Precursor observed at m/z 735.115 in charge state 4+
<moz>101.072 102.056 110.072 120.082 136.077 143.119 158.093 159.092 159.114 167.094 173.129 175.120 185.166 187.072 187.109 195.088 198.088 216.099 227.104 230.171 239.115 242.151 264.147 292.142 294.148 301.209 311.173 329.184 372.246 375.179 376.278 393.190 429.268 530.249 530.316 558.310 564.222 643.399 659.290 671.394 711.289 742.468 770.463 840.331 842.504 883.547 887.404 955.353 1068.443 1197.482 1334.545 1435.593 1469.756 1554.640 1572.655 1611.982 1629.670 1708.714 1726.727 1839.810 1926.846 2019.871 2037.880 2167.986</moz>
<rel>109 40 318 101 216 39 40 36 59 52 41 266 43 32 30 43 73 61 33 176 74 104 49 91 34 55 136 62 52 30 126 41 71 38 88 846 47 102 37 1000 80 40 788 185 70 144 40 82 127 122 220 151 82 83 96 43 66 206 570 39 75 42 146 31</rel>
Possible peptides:
  (+229.16)-AAGEIVIQSLPGHTHELDEFNC(+57.02)DR, very high, 99%
Modifications: a TMT 6/10/11-plex tag on the N-terminus and carbamidomethylation on C22
Calculated mass: 2936.4290 Da
Cleavages seen: 21 of 23
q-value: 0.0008
Residues whose order the peaks leave open: N21-D23
Identified fragments: 101.072 [Imm-Q], 102.056 [Imm-E], 110.072 [Imm-H], 120.082 [Imm-F], 158.093 [y1-NH3+], 167.094 [internal GH-CO], 175.120 [y1+], 187.072 [internal GE], 195.088 [internal GH], 198.088 [internal QS-H2O], 216.099 [internal QS], 230.171 [whole tag], 239.115 [internal HT], 242.151 [internal IQ], 292.142 [internal PGH], 301.209 [b1+], 311.173 [internal IQS-H2O], 329.184 [internal IQS], 372.246 [b2+], 393.190 [internal PGHT], 429.268 [b3+], 530.249 [internal PGHTH], 530.316 [a4+], 558.310 [b4+], 564.222 [y4+], 643.399 [a5+], 659.290 [internal PGHTHE], 671.394 [b5+], 711.289 [y5+], 742.468 [a6+], 770.463 [b6+], 840.331 [y6+], 883.547 [b7+], 955.353 [y7+], 1068.443 [y8+], 1197.482 [y9+], 1334.545 [y10+], 1435.593 [y11+], 1554.640 [y12-H2O+], 1572.655 [y12+], 1629.670 [y13+], 1708.714 [y14-H2O+], 1726.727 [y14+], 1839.810 [y15+], 1926.846 [y16+], 2037.880 [y17-NH3+], 2167.986 [y18+]

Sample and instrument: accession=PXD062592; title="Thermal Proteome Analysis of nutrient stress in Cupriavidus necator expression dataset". Sample species: Cupriavidus necator H16. Sample details: strain: H16; material: cells. Digestion of the proteins employed trypsin. Instrument = Q Exactive. Charge deconvolution was applied to those fragments whose charge was readable.